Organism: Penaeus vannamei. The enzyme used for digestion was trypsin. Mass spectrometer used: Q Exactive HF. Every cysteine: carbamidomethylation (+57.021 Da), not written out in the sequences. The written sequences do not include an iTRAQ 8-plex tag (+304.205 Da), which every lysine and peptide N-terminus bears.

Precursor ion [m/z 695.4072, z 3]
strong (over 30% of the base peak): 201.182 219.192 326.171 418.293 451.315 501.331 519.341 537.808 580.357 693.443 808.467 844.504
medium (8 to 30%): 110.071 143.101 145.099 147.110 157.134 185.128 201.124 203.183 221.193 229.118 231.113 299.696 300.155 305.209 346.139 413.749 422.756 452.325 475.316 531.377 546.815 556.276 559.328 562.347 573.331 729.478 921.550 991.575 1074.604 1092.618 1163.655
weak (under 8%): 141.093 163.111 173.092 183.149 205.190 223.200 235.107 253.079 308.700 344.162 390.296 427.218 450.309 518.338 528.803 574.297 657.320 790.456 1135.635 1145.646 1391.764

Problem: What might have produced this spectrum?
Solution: LTPLDFTAIDLEK (confidence 0.99)

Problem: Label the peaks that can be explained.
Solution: b2 (519.341) | y1 (451.315) | b5 (844.504) | b1 (418.293) | y4 (808.467) | y2 (580.357) | y3 (693.443) | int. PLD (326.171) | b2-18 (501.331) | b4 (729.478) | b8 (1163.655) | b6 (991.575) | b7-18 (1074.604) | y5 (921.550) | whole tag (305.209) | y2-18 (562.347) | int. LD (229.118) | int. LD-28 (201.124) | b7 (1092.618) | int. AID (300.155) | int. AI-28 (157.134) | int. AI (185.128) | int. TPLD (427.218) | b8-18 (1145.646) | a1 (390.296) | int. TA (173.092) | b10 (1391.764) | y4-18 (790.456)